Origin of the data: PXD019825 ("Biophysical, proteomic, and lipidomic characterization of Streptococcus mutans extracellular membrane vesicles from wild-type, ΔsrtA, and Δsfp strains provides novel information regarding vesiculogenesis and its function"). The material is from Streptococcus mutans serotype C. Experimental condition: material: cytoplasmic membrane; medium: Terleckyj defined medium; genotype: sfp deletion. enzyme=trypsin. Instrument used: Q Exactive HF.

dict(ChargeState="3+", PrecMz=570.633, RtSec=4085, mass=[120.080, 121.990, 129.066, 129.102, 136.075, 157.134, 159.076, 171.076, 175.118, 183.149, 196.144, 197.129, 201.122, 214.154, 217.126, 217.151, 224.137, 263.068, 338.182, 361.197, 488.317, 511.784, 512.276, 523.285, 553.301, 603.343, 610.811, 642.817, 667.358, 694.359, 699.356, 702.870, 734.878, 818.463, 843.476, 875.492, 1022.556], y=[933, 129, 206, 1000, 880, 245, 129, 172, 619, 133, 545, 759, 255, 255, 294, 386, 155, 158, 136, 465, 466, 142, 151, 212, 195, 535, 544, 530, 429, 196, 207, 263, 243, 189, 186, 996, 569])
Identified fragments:
175.12 → y1
488.32 → y4
603.34 → y5
818.46 → y7
875.49 → y8
1022.56 → y9
511.78 → y9++
642.82 → y11++
699.36 → y12++
734.88 → y13++
610.81 → y11-CH4SO++
667.36 → y12-CH4SO++
702.87 → y13-CH4SO++
224.14 → b2-H2O
523.29 → b5-H2O
214.15 → a2
201.12 → int(SI)
263.07 → int(DM[+15.9949])
120.08 → immonium F
Sequences that fit:
1. QLALDM[+15.9949]FGSKDSIIR, probability 0.99
Modifications: oxidation on M6
Matched intensity: 55%
Cleavages seen: 9 of 14
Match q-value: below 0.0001
Taxon: Streptococcus mutans
Order taken from the database: Q1-L2, D5-M6, S9-K10, S12-I14